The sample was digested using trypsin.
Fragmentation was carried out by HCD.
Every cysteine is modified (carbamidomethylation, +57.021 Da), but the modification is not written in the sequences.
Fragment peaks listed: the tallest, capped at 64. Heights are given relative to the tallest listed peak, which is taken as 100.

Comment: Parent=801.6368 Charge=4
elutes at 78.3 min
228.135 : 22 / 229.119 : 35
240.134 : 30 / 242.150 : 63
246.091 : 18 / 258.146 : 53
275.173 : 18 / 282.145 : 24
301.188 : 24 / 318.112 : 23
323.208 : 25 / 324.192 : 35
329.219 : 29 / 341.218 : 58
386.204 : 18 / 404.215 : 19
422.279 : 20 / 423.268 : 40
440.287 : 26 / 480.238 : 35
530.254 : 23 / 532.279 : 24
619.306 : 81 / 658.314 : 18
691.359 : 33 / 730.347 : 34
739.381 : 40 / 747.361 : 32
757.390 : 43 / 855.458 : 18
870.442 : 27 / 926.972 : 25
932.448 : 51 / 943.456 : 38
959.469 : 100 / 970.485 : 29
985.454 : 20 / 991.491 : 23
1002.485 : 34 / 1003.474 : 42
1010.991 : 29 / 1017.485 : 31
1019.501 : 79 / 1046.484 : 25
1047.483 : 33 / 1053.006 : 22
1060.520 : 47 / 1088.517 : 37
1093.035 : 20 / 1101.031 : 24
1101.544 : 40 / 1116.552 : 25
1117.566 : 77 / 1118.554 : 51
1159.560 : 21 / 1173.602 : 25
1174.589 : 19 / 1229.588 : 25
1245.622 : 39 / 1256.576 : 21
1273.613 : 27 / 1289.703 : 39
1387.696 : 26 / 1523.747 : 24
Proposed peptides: {"QLVVMGEMNYGENTIHININGQQSQEQK with an M+1 precursor": "low", "QLVVMGEMN(+0.98)YGENTIHININGQQSQEQK": "very low", "QLVVMGEMNYGEN(+0.98)TIHININGQQSQEQK": "very low"}
Observed mass: 3202.518 Da (M+1 peak)
Annotation, taking the likeliest candidate: 619.306 (y5) | 1019.501 (y18(2+)) | 242.150 (b2) | 341.218 (b3) | 258.146 (y2-NH3) | 932.448 (y8) | 757.390 (b7) | 739.381 (b7-H2O) | 324.192 (b3-NH3) | 1002.485 (b9) | 730.347 (y6-NH3) | 1047.483 (y9 isotope) | 747.361 (y6) | 1010.991 (y18-NH3(2+)) | 1273.613 (y11) | 440.287 (b4) | 323.208 (b3-H2O) | 1046.484 (y9) | 1101.031 (y19(2+)) | 532.279 (y4) | 1523.747 (y13) | 318.112 (internal-MGE) | 228.135 (internal-IN) | 1159.560 (y10) | 1256.576 (y11-NH3) | 422.279 (b4-H2O) | 985.454 (b9-NH3) | 404.215 (y3) | 246.091 (internal-MN) | 275.173 (y2) | 386.204 (y3-H2O)